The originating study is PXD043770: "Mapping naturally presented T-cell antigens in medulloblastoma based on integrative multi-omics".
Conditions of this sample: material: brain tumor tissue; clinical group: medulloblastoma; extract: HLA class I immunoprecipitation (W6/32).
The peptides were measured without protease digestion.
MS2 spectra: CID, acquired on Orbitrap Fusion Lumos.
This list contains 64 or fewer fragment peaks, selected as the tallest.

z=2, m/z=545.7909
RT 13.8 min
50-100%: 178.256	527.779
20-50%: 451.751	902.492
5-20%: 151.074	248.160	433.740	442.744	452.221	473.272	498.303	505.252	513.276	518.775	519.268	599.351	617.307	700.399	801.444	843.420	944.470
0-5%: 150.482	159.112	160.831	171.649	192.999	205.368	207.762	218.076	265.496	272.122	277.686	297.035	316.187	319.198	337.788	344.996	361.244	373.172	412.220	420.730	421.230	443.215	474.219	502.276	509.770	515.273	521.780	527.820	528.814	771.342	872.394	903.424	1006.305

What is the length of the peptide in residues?
The peptide is 10 residues long.

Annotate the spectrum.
{"248.160": "y2+ +TK", "361.244": "y3+ +I", "498.303": "y4+ +H", "599.351": "y5+ +T", "700.399": "y6+ +T", "801.444": "y7+ +T", "902.492": "y8+ +T", "451.751": "y8++", "502.276": "y9++ +T", "843.420": "b8+", "944.470": "b9+ +T", "442.744": "y8-H2O++", "272.122": "b3-H2O+", "373.172": "b4-H2O+", "474.219": "b5-H2O+"}

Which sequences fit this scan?
STTTTTHITK, near certain, 99%

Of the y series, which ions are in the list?
y2, y3, y4, y5, y6, y7, y8 and y9.

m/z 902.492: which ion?
m/z 902.492, ion y8+, the last 8 residues (TTTTHITK), charge 1+.

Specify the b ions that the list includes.
b8 and b9.